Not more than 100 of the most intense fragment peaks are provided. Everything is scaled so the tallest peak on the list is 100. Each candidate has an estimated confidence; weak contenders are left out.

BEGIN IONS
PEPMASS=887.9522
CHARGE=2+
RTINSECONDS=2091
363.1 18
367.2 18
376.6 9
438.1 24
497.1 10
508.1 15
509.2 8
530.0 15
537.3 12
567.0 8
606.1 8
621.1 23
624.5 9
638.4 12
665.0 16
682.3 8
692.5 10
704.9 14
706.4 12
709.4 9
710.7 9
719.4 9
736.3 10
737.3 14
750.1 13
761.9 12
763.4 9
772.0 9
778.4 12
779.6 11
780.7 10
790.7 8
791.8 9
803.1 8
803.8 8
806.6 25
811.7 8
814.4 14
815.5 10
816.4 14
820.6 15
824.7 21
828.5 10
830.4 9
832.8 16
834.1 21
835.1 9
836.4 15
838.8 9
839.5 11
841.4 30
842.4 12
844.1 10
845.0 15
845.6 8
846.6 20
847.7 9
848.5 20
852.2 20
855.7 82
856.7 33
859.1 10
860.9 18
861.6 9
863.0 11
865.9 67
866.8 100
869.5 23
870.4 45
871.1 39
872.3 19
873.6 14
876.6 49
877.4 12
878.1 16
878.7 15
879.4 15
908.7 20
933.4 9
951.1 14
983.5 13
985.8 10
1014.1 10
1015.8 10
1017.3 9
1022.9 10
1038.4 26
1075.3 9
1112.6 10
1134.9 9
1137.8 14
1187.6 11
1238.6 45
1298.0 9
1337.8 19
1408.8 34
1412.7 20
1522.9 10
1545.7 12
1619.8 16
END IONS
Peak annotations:
y3 363.1
y8 1038.4
y10 1238.6
y11 1337.8
y12 1408.8
y12²⁺ 704.9
b1 367.2
b2 438.1
b3 537.3
b4 638.4
b5 737.3
b10 1412.7
b5-H2O 719.4
b6-H2O 806.6
a5 709.4
Top candidate: (+229.16)-HAVTVSYFYDSTR [confident, 99%]
Elemental formula: C78[13C]4H120N19[15N]O24
Source protein: Homer protein homolog 1 (HOMER1, Q86YM7)

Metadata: In terms of species, the sample is from Homo sapiens. Paired high grade serous ovarian cancer cell lines taken from three patients before and after acquiring platinum resistance were treated with carboplatin (8 and 24 hours) or vehicle, in biological triplicate, and profiled by multiomics to find pathways linked to resistance. These runs are the acetylome of the cell lines, multiplexed as six TMT-10plex groups, each with a pooled bridge channel. Sample conditions: material: cells; health: high grade serous ovarian cancer; extract: acetyl-lysine peptide enrichment (acetylome); multiplexed conditions: cell line pairs (platinum-sensitive and resistant), carboplatin 8 h, 24 h or vehicle, plus bridge channel. Digestion was done with trypsin. How were the spectra acquired? On Orbitrap Fusion, using CID. Fragment tolerance: 0.5 m/z.